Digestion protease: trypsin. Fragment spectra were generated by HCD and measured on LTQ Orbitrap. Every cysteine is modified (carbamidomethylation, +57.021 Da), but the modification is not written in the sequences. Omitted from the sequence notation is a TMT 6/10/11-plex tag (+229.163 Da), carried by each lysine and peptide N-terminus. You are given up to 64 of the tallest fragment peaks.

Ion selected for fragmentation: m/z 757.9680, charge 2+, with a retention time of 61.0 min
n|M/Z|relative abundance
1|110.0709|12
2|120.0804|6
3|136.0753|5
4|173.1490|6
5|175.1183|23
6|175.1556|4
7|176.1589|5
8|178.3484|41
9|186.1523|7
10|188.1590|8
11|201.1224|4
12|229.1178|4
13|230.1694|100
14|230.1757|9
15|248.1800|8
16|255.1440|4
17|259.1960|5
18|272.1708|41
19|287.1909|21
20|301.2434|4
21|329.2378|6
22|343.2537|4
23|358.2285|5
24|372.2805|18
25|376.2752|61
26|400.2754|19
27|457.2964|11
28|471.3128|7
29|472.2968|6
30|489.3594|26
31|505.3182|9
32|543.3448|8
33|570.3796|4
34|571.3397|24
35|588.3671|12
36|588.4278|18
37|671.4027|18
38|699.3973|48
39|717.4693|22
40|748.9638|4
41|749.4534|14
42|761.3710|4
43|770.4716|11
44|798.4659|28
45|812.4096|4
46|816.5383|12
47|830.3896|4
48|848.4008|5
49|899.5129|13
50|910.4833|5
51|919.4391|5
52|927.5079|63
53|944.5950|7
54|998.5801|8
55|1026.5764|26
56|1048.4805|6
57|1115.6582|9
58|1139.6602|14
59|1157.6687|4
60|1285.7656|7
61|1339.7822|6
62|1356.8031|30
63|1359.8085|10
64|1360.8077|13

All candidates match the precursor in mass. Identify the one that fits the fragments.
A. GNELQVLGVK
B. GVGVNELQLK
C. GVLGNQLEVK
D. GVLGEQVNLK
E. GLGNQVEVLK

Result: E, GLGNQVEVLK. Matches (b and y ions) = 3 for A, 5 for B, 5 for C, 5 for D and 16 for E.

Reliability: 99%
Assigned peaks: 376.2752 [y1 +K]; 489.3594 [y2 +L]; 588.4278 [y3 +V]; 717.4693 [y4 +E]; 816.5383 [y5 +V]; 944.5950 [y6 +Q]; 1115.6582 [y8 +GN]; 287.1909 [b1 +G]; 400.2754 [b2 +L]; 457.2964 [b3 +G]; 571.3397 [b4 +N]; 699.3973 [b5 +Q]; 798.4659 [b6 +V]; 927.5079 [b7 +E]; 1026.5764 [b8 +V]; 1139.6602 [b9 +L]; 910.4833 [b7-NH3]; 259.1960 [a1]; 372.2805 [a2]; 543.3448 [a4]; 671.4027 [a5]; 770.4716 [a6]; 899.5129 [a7]; 998.5801 [a8]; 748.9638 [p-H2O(2+)]; 749.4534 [p-NH3(2+)]; 201.1224 [int. VE-CO]; 229.1178 [int. VE]; 230.1694 [tag ion]